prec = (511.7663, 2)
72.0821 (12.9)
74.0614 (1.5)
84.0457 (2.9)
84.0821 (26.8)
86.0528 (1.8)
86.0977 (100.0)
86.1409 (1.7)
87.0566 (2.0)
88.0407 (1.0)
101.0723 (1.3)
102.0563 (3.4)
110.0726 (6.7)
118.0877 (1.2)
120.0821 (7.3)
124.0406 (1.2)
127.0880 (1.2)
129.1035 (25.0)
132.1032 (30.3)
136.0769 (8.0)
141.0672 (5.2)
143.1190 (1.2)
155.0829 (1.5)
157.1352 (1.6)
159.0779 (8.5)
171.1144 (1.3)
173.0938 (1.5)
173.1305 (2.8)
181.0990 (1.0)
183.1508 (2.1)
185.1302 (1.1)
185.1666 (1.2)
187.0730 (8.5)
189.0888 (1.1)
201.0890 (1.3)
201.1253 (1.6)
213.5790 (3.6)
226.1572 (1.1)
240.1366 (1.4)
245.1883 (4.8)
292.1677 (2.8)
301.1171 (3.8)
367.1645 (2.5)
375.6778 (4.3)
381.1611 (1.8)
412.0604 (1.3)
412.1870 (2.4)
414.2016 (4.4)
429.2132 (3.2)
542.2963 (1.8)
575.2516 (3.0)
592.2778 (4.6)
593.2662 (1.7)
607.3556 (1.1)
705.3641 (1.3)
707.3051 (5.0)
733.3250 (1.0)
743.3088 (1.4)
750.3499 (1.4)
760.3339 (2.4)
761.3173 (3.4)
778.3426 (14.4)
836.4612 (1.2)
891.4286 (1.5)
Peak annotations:
86.0977 imm L/I
132.1032 y1
84.0821 imm K-NH3
778.3426 b7
187.0730 b2
159.0779 a2
136.0769 imm Y
707.3051 b6
245.1883 y2
414.2016 DNAL internal
301.1171 DNA internal
761.3173 b7-NH3
102.0563 imm E
429.2132 KDNA internal
575.2516 b5-H2O
84.0457 imm E-H2O
292.1677 YK internal
760.3339 b7-H2O
87.0566 imm N
381.1611 b7-NH3++
593.2662 b5
157.1352 AL-CO internal
891.4286 b8
750.3499 a7
836.4612 y7
185.1302 AL internal
88.0407 imm D
Proposed sequence: GEYKDNALL (very high)
Modifications: none
Elemental formula: C45H71N11O16
Calculated mass: 1021.5080 Da
Error: +9.8 ppm
Matched intensity: 69%
Species: Homo sapiens
Measured neutral mass: 1021.518 Da

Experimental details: Taxonomy: Homo sapiens. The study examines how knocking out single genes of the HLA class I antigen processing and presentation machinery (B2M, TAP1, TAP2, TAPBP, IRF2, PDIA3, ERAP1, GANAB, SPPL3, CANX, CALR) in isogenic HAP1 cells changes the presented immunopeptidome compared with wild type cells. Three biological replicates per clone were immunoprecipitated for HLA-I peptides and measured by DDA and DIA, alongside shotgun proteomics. Conditions of this sample: strain: HAP1; material: cultured cells; extract: HLA class I immunopeptides (W6/32 immunoprecipitation). The samples were not digested with a protease. MS2 spectra: HCD, acquired on Q Exactive HF.